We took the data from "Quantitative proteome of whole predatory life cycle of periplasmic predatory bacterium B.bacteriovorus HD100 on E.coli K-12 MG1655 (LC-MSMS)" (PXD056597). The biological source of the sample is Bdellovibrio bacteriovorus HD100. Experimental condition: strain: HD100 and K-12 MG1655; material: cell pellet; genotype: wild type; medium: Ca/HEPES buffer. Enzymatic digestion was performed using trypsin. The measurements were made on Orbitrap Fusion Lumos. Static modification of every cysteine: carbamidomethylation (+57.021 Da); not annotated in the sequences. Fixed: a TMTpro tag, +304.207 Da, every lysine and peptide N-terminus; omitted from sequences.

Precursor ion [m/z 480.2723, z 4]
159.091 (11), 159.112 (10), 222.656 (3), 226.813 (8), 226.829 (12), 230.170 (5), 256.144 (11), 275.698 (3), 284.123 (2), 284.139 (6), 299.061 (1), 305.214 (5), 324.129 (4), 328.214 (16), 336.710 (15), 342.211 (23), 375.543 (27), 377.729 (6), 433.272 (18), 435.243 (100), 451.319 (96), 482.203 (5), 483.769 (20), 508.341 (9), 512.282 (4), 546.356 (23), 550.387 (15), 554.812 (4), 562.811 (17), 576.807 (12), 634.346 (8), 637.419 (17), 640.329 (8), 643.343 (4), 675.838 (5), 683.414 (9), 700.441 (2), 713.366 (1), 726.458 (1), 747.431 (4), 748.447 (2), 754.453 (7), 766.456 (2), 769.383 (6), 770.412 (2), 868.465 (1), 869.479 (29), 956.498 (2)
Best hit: QLHADPWESVK (near certain)
Chemical formula: C75[13C]14H138N18[15N]4O24; Theoretical neutral mass: 1917.0605 Da; Explained intensity: 71%; Backbone bonds with an ion: 10 of 10; Protein match: Small ribosomal subunit protein bS1 (rpsA, Q6MP05); Observed mass: 1917.060 Da; Order not fixed by the main ion series: none
Peak assignments: 159.09 is imm W, 256.14 is internal-PW-CO, 275.70 is y2++, 284.12 is internal-ADP, 284.14 is internal-PW, 305.21 is whole tag, 324.13 is internal-HAD, 342.21 is b3++, 377.73 is b4++, 433.27 is b1+, 435.24 is b5++, 451.32 is y1+, 483.77 is b6++, 546.36 is b2+, 550.39 is y2+, 576.81 is b7++, 637.42 is y3+, 675.84 is b9-H2O++, 683.41 is b3+, 726.46 is a4+, 748.45 is y4-H2O+, 754.45 is b4+, 766.46 is y4+, 869.48 is b5+